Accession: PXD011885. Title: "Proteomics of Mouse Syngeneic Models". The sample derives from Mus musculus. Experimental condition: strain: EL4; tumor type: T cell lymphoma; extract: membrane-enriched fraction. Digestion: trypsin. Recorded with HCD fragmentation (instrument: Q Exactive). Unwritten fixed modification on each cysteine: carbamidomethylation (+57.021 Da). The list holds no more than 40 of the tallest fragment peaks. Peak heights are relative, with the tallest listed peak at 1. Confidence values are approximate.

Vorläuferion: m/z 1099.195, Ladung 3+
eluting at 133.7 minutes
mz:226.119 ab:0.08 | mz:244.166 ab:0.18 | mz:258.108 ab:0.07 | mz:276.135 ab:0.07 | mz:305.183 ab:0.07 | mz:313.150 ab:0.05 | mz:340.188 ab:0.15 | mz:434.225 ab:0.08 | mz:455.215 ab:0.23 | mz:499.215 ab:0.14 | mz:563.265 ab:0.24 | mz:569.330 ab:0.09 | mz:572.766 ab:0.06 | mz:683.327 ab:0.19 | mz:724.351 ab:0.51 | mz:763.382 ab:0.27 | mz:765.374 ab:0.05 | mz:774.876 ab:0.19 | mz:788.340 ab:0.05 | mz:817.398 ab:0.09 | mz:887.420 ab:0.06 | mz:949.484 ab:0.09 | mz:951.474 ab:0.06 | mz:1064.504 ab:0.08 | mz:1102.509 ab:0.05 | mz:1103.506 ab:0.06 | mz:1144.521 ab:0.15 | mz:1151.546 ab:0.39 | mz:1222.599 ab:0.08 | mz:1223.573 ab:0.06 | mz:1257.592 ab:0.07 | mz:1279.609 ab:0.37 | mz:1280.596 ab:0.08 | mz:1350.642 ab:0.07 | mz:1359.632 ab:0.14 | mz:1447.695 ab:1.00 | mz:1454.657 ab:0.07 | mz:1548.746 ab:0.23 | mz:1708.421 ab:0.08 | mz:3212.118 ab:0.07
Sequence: SQPLEDLDGFQELFQTPAGASDSVTVEESAK - confident, 99%
Modified residues: none | Calculated monoisotopic mass: 3294.5416 Da | Share of listed intensity explained: 79% | Backbone bonds with an ion: 14 of 30 | From protein: Proliferation marker protein Ki-67 (Mki67, E9PVX6) | Protein positions: 1200-1230 | Observed mass: 3294.563 Da | Stretches of unproven order: S1-P3, L4-F10, Q11-Q15, S23-V24, T25-V26, S29-K31
Peak annotations:
mz:226.119 ab:0.08 "int QP" | mz:244.166 ab:0.18 "none" | mz:258.108 ab:0.07 "int QE" | mz:276.135 ab:0.07 "int FQ" | mz:305.183 ab:0.07 "y3" | mz:313.150 ab:0.05 "b3" | mz:340.188 ab:0.15 "int PLE" | mz:434.225 ab:0.08 "y4" | mz:455.215 ab:0.23 "int PLED" | mz:499.215 ab:0.14 "int PAGASD" | mz:563.265 ab:0.24 "y5" | mz:569.330 ab:0.09 "none" | mz:572.766 ab:0.06 "none" | mz:683.327 ab:0.19 "int PLEDLD" | mz:724.351 ab:0.51 "y15^2+" | mz:763.382 ab:0.27 "y7" | mz:765.374 ab:0.05 "b7-H2O" | mz:774.876 ab:0.19 "y16^2+" | mz:788.340 ab:0.05 "none" | mz:817.398 ab:0.09 "none" | mz:887.420 ab:0.06 "none" | mz:949.484 ab:0.09 "y9" | mz:951.474 ab:0.06 "none" | mz:1064.504 ab:0.08 "y10" | mz:1102.509 ab:0.05 "b10" | mz:1103.506 ab:0.06 "b10 isotope" | mz:1144.521 ab:0.15 "none" | mz:1151.546 ab:0.39 "y11" | mz:1222.599 ab:0.08 "y12" | mz:1223.573 ab:0.06 "none" | mz:1257.592 ab:0.07 "none" | mz:1279.609 ab:0.37 "y13" | mz:1280.596 ab:0.08 "none" | mz:1350.642 ab:0.07 "y14" | mz:1359.632 ab:0.14 "none" | mz:1447.695 ab:1.00 "y15" | mz:1454.657 ab:0.07 "none" | mz:1548.746 ab:0.23 "y16" | mz:1708.421 ab:0.08 "none" | mz:3212.118 ab:0.07 "none"